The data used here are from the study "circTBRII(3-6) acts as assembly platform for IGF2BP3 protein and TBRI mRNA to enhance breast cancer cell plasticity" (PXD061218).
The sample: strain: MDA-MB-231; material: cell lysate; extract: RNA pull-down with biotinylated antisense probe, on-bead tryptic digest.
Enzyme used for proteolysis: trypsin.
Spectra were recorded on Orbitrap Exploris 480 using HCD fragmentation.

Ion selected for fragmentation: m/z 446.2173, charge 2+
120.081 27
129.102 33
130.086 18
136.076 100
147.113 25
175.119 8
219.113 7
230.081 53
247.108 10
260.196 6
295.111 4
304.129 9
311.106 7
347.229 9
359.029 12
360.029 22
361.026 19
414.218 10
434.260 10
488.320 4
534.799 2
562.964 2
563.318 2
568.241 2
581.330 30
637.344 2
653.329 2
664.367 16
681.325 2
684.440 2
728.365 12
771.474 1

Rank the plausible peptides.
YM[Oxidation]FSSLK
Confidence in the match: 99%

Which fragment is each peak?
Imm-F (120.081), y1-H2O (129.102), y1-NH3 (130.086), Imm-Y (136.076), y1 (147.113), b2-CH4SO (247.108), y2 (260.196), int. M[Oxidation]F (295.111), b2 (311.106), y3 (347.229), p-CH4SO^2+ (414.218), y4 (434.260), y5-H2O (563.318), b5-CH4SO (568.241), y5 (581.330), y6-CH4SO (664.367), b6-CH4SO (681.325), y6 (728.365)

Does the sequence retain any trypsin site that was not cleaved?
None present.

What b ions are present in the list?
b2.

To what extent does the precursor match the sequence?
The calculated m/z is 446.2177, so the error is -0.8 ppm.

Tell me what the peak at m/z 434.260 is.
m/z 434.260 is due to y4, that is, the last 4 residues (SSLK), charge 1+.